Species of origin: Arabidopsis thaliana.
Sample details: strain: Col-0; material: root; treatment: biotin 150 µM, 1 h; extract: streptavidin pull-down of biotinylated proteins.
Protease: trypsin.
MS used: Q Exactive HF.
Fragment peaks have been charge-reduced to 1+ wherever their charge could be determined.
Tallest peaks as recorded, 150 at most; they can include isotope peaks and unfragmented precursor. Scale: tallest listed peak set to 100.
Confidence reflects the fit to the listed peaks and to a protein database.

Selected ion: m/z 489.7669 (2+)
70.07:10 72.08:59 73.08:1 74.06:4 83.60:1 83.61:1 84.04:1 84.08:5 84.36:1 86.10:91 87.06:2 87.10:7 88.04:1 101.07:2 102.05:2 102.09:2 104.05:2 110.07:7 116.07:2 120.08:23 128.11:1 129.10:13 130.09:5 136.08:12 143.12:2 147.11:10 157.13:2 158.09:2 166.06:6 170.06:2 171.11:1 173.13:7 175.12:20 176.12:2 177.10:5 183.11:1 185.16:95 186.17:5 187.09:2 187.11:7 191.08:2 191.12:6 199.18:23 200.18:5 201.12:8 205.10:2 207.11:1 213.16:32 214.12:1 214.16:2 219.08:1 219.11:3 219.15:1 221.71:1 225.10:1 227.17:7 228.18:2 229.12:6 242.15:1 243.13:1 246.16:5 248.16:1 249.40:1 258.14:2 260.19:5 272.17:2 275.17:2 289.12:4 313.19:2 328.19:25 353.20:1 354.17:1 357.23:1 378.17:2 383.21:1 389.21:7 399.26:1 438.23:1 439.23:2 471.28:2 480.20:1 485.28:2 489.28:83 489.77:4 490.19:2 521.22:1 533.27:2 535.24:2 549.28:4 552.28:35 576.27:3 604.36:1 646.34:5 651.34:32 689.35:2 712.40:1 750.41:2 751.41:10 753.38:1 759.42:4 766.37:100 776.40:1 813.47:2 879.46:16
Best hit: VLDVYE[+14.0157]AR
Match confidence: probable, 90%
PTMs: methylation on E6
Theoretical neutral mass: 977.5182 Da
Matched intensity: 62%
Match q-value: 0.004
Precursor neutral mass: 977.519 Da
Residues the ladder does not order: none
Assignments:
  175.12 y1+
  246.16 y2+
  389.21 y3+
  552.28 y4+
  651.34 y5+
  766.37 y6+
  879.46 y7+
  213.16 b2+
  328.19 b3+
  158.09 y1-NH3+
  185.16 a2+
  489.77 prec++
  201.12 internal-LD-CO
  229.12 internal-LD
  378.17 internal-DVY
  521.22 internal-DVYE[+14.0157]
  72.08 immonium V
  86.10 immonium L/I
  88.04 immonium D
  136.08 immonium Y
  73.08 immonium V 13C
  87.10 immonium L/I 13C
  176.12 y1+ 13C
  186.17 a2+ 13C
  214.16 b2+ 13C